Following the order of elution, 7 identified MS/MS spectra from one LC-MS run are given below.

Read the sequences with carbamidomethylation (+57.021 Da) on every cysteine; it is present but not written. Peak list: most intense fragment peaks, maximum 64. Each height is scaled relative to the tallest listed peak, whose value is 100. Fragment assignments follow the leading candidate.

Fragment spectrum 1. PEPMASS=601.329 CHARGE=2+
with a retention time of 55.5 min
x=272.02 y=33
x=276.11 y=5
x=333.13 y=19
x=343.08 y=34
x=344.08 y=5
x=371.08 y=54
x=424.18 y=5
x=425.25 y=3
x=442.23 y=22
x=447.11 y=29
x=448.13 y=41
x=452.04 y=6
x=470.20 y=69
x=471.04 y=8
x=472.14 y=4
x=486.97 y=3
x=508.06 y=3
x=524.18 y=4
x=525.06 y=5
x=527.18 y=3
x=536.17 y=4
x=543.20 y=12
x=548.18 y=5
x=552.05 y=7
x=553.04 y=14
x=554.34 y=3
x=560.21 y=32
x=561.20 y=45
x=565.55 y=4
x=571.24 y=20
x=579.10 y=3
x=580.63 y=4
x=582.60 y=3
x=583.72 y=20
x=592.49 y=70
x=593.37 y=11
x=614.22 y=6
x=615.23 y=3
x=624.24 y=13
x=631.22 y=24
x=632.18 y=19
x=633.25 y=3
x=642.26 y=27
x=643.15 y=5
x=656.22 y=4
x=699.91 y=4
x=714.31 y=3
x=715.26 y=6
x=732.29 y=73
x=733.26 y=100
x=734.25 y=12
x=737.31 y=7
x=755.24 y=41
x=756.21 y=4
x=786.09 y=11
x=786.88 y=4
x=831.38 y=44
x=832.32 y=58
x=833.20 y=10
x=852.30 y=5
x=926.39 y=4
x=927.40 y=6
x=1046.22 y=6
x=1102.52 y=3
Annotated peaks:
m/z 272.02: b3
m/z 276.11: y2
m/z 333.13: y3
m/z 343.08: a4
m/z 371.08: b4
m/z 442.23: a5
m/z 447.11: y4
m/z 470.20: b5
m/z 471.04: b5 isotope
m/z 543.20: y5-NH3 or a6
m/z 560.21: y5
m/z 571.24: b6
m/z 592.49: prec-H2O 2+
m/z 624.24: b7-H2O
m/z 631.22: y6
m/z 642.26: b7
m/z 643.15: b7 isotope
m/z 714.31: y7-H2O
m/z 715.26: y7-NH3
m/z 732.29: y7
m/z 737.31: b8-H2O
m/z 755.24: b8
m/z 756.21: b8 isotope
m/z 831.38: y8
m/z 852.30: b9-NH3
m/z 926.39: b10
m/z 1102.52: y11
Proposed peptide: VGDVVTALNGTR
Estimated probability: 99%
Formula: C50H88N16O18

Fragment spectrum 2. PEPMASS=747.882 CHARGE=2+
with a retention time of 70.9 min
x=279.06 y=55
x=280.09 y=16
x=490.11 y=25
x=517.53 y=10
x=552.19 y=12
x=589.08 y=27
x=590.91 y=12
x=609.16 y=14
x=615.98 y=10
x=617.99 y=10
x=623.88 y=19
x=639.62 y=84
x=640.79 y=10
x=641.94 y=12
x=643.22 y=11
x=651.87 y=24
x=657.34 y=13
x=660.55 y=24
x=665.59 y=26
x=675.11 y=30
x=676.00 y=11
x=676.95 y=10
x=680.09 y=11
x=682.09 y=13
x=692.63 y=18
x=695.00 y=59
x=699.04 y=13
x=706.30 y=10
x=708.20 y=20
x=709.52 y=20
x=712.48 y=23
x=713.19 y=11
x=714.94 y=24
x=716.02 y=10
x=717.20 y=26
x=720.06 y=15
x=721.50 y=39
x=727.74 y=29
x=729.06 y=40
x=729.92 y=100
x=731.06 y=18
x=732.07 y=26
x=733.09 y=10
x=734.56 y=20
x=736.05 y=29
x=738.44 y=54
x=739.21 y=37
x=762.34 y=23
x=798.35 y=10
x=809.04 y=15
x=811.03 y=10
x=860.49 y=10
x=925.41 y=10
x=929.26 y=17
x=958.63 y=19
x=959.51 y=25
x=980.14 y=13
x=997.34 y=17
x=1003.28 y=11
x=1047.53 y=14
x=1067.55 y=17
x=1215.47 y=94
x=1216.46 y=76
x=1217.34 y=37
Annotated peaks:
m/z 490.11: y4
m/z 552.19: b6-H2O
m/z 590.91: y11 2+
m/z 657.34: y6-H2O
m/z 675.11: y6
m/z 676.00: y6 isotope
m/z 738.44: prec-H2O 2+
m/z 762.34: y7
m/z 925.41: y8
m/z 1067.55: y10
m/z 1215.47: b12
m/z 1216.46: b12 isotope
Proposed peptide: EANLAAYSGKPINF
Estimated probability: 98%
Formula: C68H103N17O21
Protein match: Dihydrolipoyl dehydrogenase (PMACD_LOCUS11137, A0A821UZ58)
Residues: 482-495

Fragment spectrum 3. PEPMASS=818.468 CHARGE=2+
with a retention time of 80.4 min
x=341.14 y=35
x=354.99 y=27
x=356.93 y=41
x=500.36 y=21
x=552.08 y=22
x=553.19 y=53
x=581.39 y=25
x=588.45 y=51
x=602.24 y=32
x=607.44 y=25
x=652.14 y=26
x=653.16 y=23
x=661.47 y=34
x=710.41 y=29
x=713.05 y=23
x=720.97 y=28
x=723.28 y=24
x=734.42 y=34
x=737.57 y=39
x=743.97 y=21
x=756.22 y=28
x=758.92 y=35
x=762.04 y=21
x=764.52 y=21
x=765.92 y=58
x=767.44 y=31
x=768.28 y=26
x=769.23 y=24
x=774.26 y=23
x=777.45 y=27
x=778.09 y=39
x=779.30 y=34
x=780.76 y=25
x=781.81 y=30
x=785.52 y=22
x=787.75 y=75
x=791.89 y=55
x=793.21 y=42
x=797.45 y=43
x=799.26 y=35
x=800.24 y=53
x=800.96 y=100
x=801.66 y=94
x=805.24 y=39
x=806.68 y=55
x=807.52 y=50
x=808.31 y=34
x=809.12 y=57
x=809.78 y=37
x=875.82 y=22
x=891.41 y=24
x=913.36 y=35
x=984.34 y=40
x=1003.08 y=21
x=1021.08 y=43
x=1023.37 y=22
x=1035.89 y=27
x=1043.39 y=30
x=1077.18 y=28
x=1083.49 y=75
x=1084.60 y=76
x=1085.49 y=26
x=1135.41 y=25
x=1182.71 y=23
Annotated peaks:
m/z 553.19: b5
m/z 602.24: y6
m/z 652.14: b6
m/z 723.28: b7
m/z 762.04: y15 2+
m/z 809.12: prec-H2O 2+
m/z 891.41: a9
m/z 913.36: y9
m/z 984.34: y10
m/z 1083.49: y11
m/z 1182.71: y12
Proposed peptide: LPENVVAVPDLVTAAK
Estimated probability: 90%
Formula: C74H126N18O23

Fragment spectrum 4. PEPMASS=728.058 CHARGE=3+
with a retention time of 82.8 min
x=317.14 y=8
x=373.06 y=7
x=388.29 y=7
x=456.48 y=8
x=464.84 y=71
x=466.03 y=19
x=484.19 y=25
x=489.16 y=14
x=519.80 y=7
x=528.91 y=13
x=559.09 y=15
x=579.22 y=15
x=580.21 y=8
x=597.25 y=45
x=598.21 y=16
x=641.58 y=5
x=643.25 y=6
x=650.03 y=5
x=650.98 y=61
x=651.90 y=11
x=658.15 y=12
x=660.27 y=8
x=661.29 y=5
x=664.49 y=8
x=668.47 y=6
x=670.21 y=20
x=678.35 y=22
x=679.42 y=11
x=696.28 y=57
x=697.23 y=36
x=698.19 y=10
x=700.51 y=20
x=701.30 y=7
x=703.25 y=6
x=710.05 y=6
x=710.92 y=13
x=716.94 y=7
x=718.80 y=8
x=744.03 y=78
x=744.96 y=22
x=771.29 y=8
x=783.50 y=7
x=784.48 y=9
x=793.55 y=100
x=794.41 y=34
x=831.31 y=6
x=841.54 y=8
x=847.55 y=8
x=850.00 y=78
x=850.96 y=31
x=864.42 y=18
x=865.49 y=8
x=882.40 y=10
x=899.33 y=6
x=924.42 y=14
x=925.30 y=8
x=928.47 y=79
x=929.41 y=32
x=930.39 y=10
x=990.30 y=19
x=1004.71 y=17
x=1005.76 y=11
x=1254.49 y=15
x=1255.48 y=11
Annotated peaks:
m/z 317.14: y3
m/z 388.29: y4
m/z 464.84: y9 2+
m/z 484.19: b5
m/z 489.16: y5
m/z 519.80: y10-H2O 2+
m/z 528.91: y10 2+
m/z 579.22: b6-H2O
m/z 597.25: b6
m/z 598.21: b6 isotope
m/z 650.98: y12 2+
m/z 678.35: b7-H2O
m/z 679.42: b7-H2O isotope
m/z 696.28: b7
m/z 700.51: y13 2+
m/z 703.25: y7
m/z 744.03: y14 2+
m/z 783.50: b8
m/z 784.48: y15-H2O 2+
m/z 793.55: y15 2+
m/z 831.31: y8
m/z 847.55: b16 2+
m/z 850.00: y16 2+
m/z 864.42: b9-H2O
m/z 865.49: b9-H2O isotope
m/z 882.40: b9
m/z 899.33: y17 2+
m/z 924.42: b18-H2O 2+
m/z 928.47: y9
m/z 929.41: y9 isotope
m/z 990.30: b19 2+
m/z 1004.71: y19 2+
m/z 1254.49: b12
m/z 1255.48: b12 isotope
Proposed peptide: SSPLVIVSVDEQPQDVTALGK
Estimated probability: 99%
Formula: C95H160N24O34
Protein match: Uncharacterized protein (A0A220K8L8)
Residues: 158-178

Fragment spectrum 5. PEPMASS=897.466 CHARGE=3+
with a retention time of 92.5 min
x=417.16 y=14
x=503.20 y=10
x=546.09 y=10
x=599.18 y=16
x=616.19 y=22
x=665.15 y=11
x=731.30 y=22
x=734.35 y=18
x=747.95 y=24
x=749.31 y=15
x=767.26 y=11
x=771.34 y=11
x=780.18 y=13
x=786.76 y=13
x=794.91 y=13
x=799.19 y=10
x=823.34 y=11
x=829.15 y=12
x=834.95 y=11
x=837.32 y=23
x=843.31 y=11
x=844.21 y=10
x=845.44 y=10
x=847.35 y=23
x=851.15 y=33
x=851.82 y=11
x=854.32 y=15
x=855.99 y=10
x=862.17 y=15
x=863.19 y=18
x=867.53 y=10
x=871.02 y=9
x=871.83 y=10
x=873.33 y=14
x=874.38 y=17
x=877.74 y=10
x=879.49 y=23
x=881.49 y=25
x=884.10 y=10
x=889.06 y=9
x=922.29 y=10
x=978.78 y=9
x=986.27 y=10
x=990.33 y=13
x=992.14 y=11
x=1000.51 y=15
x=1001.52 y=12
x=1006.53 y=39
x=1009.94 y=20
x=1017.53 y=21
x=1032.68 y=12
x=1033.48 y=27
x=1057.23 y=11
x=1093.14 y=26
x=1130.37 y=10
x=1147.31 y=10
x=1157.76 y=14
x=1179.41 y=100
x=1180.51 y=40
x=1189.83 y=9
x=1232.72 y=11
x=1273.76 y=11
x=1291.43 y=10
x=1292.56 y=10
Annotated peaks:
m/z 417.16: y4
m/z 546.09: y5
m/z 731.30: y8
m/z 734.35: b7
m/z 837.32: y16 2+
m/z 847.35: b8
m/z 851.15: b16 2+
m/z 873.33: y9-H2O
m/z 990.33: y10
m/z 1017.53: b10
m/z 1057.23: y21 2+
Proposed peptide: TLYISGVLGLDQQAQLVCGGAEAQAK
Estimated probability: 90%
Formula: C116H192N32O39S
Protein match: Uncharacterized protein (PMACD_LOCUS11879, A0A821VIG7)
Residues: 38-63

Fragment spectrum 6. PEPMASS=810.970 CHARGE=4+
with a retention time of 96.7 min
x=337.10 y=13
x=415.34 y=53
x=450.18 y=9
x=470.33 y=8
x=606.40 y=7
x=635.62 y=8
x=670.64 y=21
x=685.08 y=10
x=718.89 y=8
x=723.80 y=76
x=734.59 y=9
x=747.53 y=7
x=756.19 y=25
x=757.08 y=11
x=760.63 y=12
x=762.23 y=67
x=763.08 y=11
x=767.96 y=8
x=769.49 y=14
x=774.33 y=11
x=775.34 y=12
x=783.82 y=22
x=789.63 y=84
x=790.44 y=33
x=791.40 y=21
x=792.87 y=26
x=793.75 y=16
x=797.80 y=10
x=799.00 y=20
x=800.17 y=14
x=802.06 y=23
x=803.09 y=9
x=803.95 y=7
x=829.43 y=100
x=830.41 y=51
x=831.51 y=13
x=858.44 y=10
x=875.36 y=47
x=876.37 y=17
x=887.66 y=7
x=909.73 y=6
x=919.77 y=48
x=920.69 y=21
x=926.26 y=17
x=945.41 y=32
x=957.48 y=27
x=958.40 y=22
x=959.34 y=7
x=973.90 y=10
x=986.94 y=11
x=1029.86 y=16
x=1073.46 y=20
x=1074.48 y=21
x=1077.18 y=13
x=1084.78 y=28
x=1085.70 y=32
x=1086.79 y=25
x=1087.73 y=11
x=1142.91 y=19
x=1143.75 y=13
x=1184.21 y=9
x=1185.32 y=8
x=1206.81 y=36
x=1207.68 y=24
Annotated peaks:
m/z 337.10: b3-NH3
m/z 415.34: y7 2+
m/z 450.18: b4-NH3
m/z 723.80: y20 3+
m/z 774.33: b7
m/z 789.63: y22 3+
m/z 829.43: y7
m/z 830.41: y7 isotope
m/z 858.44: b8-NH3
m/z 875.36: b8
m/z 876.37: b8 isotope
m/z 887.66: y16 2+
m/z 909.73: b17 2+
m/z 945.41: b18 2+
m/z 957.48: y8
m/z 986.94: y18 2+
m/z 1073.46: b10
m/z 1077.18: b21-H2O 2+
m/z 1084.78: y20 2+
m/z 1142.91: b22 2+
m/z 1206.81: b23 2+
Proposed peptide: QPQLPPITPTPVVVRPPAPANIQPPSIIFR
Estimated probability: 90%
Formula: C152H246N40O38

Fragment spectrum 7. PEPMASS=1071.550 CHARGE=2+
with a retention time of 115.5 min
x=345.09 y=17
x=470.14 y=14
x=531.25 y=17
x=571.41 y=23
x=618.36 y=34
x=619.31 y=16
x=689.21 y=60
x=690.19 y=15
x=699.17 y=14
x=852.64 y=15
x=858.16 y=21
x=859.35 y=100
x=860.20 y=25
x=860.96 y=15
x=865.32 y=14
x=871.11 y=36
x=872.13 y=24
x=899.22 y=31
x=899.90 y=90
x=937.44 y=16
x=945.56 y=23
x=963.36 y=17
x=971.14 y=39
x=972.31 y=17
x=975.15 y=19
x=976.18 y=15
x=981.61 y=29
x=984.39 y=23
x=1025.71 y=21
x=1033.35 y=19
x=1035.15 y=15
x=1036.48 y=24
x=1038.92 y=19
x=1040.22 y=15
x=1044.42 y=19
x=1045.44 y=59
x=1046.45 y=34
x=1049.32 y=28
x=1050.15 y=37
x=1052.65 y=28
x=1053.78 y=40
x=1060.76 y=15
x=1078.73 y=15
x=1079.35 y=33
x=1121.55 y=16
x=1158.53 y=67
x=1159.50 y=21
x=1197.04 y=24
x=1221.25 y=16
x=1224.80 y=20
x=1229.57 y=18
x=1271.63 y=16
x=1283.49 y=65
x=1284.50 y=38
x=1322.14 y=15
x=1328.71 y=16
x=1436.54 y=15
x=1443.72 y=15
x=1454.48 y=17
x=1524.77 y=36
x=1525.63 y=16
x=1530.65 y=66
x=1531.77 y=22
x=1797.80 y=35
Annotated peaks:
m/z 345.09: y3 or b4
m/z 531.25: y4
m/z 618.36: y5
m/z 619.31: y5 isotope
m/z 689.21: y6
m/z 690.19: y6 isotope
m/z 699.17: b8
m/z 859.35: y8
m/z 860.20: y8 isotope
m/z 871.11: b10
m/z 872.13: b10 isotope
m/z 899.90: y17 2+
m/z 963.36: y19 2+
m/z 984.39: b11
m/z 1045.44: y9
m/z 1046.45: y9 isotope
m/z 1079.35: b12-H2O
m/z 1158.53: y10
m/z 1159.50: y10 isotope
m/z 1271.63: y11
m/z 1283.49: b13
m/z 1284.50: b13 isotope
m/z 1328.71: y12
m/z 1443.72: y13
m/z 1524.77: b16
m/z 1525.63: b16 isotope
m/z 1530.65: y14
m/z 1531.77: y14 isotope
m/z 1797.80: y17
Proposed peptide: DTGAPAVSDGILWGLASWGLR
Estimated probability: 99%
Formula: C97H148N26O29

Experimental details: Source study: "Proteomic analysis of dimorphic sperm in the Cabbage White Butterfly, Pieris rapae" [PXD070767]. Sample from Pieris rapae rapae. The study characterizes the sperm proteome of the Cabbage White butterfly, comparing fertilizing eupyrene sperm with anucleate apyrene sperm. Sperm morphs were separated by panning from wild-caught adult males, pooled three males per biological replicate (six per morph), and analyzed label-free with technical replicates. Recorded for this sample: health: wild-caught adult male. Proteins were cut into peptides with trypsin. Data were collected with CID fragmentation on Orbitrap Fusion Lumos. Fragment m/z values are accurate only to about 0.5.